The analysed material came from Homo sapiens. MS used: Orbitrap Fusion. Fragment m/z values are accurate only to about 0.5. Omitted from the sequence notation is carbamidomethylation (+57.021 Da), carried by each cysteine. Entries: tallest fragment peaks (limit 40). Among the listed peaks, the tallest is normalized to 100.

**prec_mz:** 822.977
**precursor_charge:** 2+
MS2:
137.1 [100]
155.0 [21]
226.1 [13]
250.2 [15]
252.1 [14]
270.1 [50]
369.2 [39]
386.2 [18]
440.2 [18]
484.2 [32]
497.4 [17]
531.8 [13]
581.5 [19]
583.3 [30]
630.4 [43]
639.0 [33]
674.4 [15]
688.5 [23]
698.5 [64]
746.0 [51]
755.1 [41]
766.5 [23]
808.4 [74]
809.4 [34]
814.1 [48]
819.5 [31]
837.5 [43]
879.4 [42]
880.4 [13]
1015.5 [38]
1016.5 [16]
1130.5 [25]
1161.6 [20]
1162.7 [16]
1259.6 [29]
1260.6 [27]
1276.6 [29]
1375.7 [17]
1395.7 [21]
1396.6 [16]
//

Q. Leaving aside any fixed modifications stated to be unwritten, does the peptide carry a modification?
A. Yes, modified as follows: a heavy SILAC label on K1, a heavy SILAC label on K3, a heavy SILAC label on K6 and a heavy SILAC label on K14.

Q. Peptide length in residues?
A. 14 residues in total.

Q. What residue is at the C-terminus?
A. Residue: lysine (K).

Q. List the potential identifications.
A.
* K[+8.0142]LK[+8.0142]EDK[+8.0142]APQVDVDK[+8.0142] 99%

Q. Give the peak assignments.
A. y1 +K[+8.0142] at 155.0, y2 +D at 270.1, y3 +V at 369.2, y4 +D at 484.2, y5 +V at 583.3, y7 +PQ at 808.4, y8 +A at 879.4, y8++ at 440.2, y9 +K[+8.0142] at 1015.5, y10 +D at 1130.5, y11 +E at 1259.6, y12 +K[+8.0142] at 1395.7, y12++ at 698.5, y13++ +L at 755.1, b2 +K[+8.0142]L at 250.2, b3 +K[+8.0142] at 386.2, b6 +EDK[+8.0142] at 766.5, b7 +A at 837.5, b9++ +PQ at 531.8, b10 +V at 1161.6, b10++ at 581.5, b11 +D at 1276.6, b11++ at 639.0, b12 +V at 1375.7, b12++ at 688.5, y1-H2O at 137.1, y2-H2O at 252.1, b4-H2O at 497.4, b7-H2O at 819.5, y11++ or b5 at 630.4, b13++ or y13-H2O++ at 746.0, precursor-H2O++ at 814.1, y7 13C at 809.4, y8 13C at 880.4, y9 13C at 1016.5, b10 13C at 1162.7, y11 13C at 1260.6, y12 13C at 1396.6

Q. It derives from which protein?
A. Glycine--tRNA ligase (GARS1, P41250), residues 80 to 93.